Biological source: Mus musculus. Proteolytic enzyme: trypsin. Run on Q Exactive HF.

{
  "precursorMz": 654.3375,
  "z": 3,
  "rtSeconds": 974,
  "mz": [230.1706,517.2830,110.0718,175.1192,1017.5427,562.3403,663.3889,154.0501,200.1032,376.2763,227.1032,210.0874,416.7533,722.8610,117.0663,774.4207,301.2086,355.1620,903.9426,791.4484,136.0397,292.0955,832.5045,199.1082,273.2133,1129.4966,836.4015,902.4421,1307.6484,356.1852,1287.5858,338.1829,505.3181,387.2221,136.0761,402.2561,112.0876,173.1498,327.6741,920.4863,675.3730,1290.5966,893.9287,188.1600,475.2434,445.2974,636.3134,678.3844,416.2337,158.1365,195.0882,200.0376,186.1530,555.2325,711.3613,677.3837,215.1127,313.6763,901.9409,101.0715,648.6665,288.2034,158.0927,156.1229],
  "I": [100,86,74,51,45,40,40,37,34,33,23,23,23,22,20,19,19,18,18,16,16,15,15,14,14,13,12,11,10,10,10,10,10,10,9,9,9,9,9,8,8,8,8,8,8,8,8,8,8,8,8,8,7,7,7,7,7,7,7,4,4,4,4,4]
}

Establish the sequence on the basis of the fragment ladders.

Precursor: m/z 654.3375; charge: 3+; neutral mass: 1959.991 Da.

y series | from C-terminus | start H2O + H+ (19.018):
y1 175.1192: +156.1014 = R
y2 338.1829: +163.0637 = Y
y3 475.2434: +137.0605 = H
y4 832.5045: +357.2611 = K(+229.16)
y(n) 1307.6484: +475.1439 = an open gap
Delta (MH+ - last y): 653.35 = an open gap

Beginning at a proton (1.007), read the b ions from the N-terminus:
b1 301.2086: +300.2013 = A with the terminal +229.16
b2 402.2561: +101.0475 = T
b3 517.2830: +115.0269 = D
b5 711.3613: +194.0783 = possibly G + H
b(n) 1129.4966: +418.1353 = an open gap

b 517.2830 plus y 1307.6484 differs from the neutral mass plus two protons by 137.07 = H
b 711.3613 plus y 1307.6484 differs from the neutral mass plus two protons by 57.00 = G

Reading, N- to C-terminus: (+229.16)-ATDHG(418.1353 Da)K(+229.16)HYR (unresolved stretches are given as masses).

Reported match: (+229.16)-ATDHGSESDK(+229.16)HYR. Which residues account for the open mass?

418.1353 Da is SESD, whose residues add up to 418.134.
Peptide mass: 1959.980 Da (calculated).

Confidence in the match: almost certain, 99%
Identified fragments: 110.0718 -> H immonium; 112.0876 -> R-NH3 immonium; 136.0761 -> Y immonium; 158.0927 -> y_1-NH3+; 175.1192 -> y_1+; 230.1706 -> whole tag; 273.2133 -> a_1+; 301.2086 -> b_1+; 327.6741 -> b_4++; 338.1829 -> y_2+; 356.1852 -> b_5++; 402.2561 -> b_2+; 416.7533 -> y_4++; 475.2434 -> y_3+; 517.2830 -> b_3+; 711.3613 -> b_5+; 722.8610 -> y_10++; 832.5045 -> y_4+; 1129.4966 -> b_9+; 1307.6484 -> y_9+